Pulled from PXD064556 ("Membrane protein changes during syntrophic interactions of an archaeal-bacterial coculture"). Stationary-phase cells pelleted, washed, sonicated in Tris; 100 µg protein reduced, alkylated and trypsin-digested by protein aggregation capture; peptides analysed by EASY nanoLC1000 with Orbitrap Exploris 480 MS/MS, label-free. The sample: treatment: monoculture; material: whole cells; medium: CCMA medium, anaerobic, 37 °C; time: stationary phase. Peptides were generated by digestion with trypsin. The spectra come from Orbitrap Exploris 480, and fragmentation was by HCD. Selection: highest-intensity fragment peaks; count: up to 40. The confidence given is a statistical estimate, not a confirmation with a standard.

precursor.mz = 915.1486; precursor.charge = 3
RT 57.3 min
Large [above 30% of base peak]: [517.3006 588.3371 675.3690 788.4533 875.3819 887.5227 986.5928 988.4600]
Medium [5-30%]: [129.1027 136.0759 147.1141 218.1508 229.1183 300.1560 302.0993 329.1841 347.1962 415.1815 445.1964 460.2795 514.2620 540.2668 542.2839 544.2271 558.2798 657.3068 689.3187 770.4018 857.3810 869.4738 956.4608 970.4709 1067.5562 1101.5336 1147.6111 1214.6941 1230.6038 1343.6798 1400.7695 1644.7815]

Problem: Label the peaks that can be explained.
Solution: 129.1027: y1-H2O | 147.1141: y1 | 218.1508: y2 | 229.1183: b2 | 300.1560: internal GEI | 302.0993: internal DAD | 329.1841: y3-H2O | 347.1962: y3 | 415.1815: internal IDAD | 445.1964: b4 | 460.2795: y4 | 517.3006: y5 | 540.2668: b5-H2O | 558.2798: b5 | 588.3371: y6 | 675.3690: y7 | 689.3187: b6 | 788.4533: y8 | 857.3810: b8-H2O | 875.3819: b8 | 887.5227: y9 | 970.4709: b9-H2O | 986.5928: y10 | 988.4600: b9 | 1214.6941: y12 | 1230.6038: b11 | 1343.6798: b12 | 1400.7695: y14 | 1644.7815: b15

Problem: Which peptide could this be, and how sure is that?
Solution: VEDTLMGEILEIDADLVVLSAGLEAK (99%)

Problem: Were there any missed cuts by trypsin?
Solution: Count: 0.

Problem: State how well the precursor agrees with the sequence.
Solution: Compared with the calculated m/z (915.1489), the error amounts to -0.3 ppm.

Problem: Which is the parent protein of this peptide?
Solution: H(2)/formate:CoB-CoM heterodisulfide,ferredoxin reductase subunit A (hdrA, Q6LWL2, Methanococcus maripaludis), residues 473 to 498.